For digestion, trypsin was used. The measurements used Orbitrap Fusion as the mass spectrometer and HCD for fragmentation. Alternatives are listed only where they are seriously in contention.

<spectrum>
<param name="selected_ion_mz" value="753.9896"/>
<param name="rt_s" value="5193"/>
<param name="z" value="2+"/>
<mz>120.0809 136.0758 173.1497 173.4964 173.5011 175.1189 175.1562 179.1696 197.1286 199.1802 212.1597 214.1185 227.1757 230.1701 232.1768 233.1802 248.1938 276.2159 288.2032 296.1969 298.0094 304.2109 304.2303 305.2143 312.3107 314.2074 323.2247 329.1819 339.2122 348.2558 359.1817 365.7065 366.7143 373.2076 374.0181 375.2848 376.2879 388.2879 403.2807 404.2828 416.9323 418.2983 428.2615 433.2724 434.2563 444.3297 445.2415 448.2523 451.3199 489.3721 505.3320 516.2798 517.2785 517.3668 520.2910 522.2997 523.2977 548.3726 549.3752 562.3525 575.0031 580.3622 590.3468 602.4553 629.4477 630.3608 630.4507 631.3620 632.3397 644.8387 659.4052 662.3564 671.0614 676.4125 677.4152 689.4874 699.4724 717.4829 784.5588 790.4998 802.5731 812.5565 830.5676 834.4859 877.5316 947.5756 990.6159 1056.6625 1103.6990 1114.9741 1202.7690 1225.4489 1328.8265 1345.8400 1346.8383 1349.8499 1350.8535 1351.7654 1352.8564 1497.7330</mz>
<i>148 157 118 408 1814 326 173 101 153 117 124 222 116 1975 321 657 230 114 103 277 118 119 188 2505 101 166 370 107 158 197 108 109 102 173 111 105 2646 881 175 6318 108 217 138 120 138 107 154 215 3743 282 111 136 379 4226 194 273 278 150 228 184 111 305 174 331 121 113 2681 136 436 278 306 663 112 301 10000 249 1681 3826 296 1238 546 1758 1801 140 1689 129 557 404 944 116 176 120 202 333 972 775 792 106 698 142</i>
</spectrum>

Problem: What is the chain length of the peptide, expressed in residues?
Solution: It has 8 residues.

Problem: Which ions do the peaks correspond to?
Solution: 199.1802 = internal LL-CO, 227.1757 = internal LL, 296.1969 = internal LLS-H2O, 305.2143 = whole tag, 314.2074 = internal LLS, 376.2879 = a1+, 404.2828 = b1+, 451.3199 = y1+, 489.3721 = a2+, 517.3668 = b2+, 562.3525 = y2-H2O+, 580.3622 = y2+, 602.4553 = a3+, 630.4507 = b3+, 659.4052 = y3-H2O+, 677.4152 = y3+, 689.4874 = a4+, 699.4724 = b4-H2O+, 717.4829 = b4+, 790.4998 = y4+, 802.5731 = a5+, 812.5565 = b5-H2O+, 830.5676 = b5+, 877.5316 = y5+, 990.6159 = y6+, 1056.6625 = b7+, 1103.6990 = y7+

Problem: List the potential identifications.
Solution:
1. [TMTpro]-VLLSLPEK[TMTpro] (confidence 99%)